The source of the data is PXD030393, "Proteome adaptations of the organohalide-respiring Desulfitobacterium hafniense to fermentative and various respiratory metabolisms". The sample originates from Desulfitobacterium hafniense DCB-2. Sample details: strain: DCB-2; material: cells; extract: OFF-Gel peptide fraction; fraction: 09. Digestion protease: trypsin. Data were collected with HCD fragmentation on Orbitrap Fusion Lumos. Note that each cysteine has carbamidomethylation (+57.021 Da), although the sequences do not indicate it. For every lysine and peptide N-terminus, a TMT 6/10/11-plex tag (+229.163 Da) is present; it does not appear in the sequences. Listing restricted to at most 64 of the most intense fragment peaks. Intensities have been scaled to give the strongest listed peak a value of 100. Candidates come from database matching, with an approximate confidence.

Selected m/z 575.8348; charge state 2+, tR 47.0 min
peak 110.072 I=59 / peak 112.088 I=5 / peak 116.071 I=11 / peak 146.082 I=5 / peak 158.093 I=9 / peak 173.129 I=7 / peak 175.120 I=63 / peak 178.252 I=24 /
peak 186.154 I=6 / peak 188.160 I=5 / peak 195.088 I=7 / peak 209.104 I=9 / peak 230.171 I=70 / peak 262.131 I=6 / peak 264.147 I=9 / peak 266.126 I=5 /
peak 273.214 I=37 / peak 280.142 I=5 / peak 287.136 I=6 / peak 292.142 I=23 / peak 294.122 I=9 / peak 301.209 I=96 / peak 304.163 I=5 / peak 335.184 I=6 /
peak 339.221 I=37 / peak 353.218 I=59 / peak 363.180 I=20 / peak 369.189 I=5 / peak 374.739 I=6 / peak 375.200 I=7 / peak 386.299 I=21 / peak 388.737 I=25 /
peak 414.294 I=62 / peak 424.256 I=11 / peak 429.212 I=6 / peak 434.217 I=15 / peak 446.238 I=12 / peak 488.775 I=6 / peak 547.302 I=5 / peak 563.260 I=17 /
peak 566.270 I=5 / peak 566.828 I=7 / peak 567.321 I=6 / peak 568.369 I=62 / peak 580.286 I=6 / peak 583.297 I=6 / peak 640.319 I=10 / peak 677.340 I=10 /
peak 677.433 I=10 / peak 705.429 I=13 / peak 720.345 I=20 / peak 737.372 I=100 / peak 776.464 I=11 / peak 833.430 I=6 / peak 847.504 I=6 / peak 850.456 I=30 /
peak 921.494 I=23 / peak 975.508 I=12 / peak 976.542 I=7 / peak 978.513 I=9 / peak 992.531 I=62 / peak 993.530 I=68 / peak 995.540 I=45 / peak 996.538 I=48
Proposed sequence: ALPGHAAER
Est. probability: 99%
Molecular formula: C47[13C]4H84N15[15N]O14 | Precursor mass error: +8.1 ppm | Cleavages seen: 8 of 8 | Source protein: Monogalactosyldiacylglycerol synthase (Dhaf_4379, B8FVI2) | Organism: Desulfitobacterium hafniense | Measured neutral mass: 1149.655 Da | Order not fixed by the main ion series: none
Identified fragments:
175.120: y1
304.163: y2
375.200: y3
446.238: y4
583.297: y5
640.319: y6
737.372: y7
369.189: y7++
850.456: y8
301.209: b1
414.294: b2
568.369: b4
705.429: b5
353.218: b5++
776.464: b6
388.737: b6++
847.504: b7
424.256: b7++
976.542: b8
488.775: b8++
158.093: y1-NH3
287.136: y2-NH3
429.212: y4-NH3
566.270: y5-NH3
720.345: y7-NH3
833.430: y8-NH3
273.214: a1
386.299: a2
677.433: a5
566.828: p-H2O++
567.321: p-NH3++
195.088: internal-GH
209.104: internal-HA
266.126: internal-GHA
280.142: internal-HAA
292.142: internal-PGH
363.180: internal-PGHA
434.217: internal-PGHAA
563.260: internal-PGHAAE
110.072: immonium H
112.088: immonium R-NH3
230.171: intact tag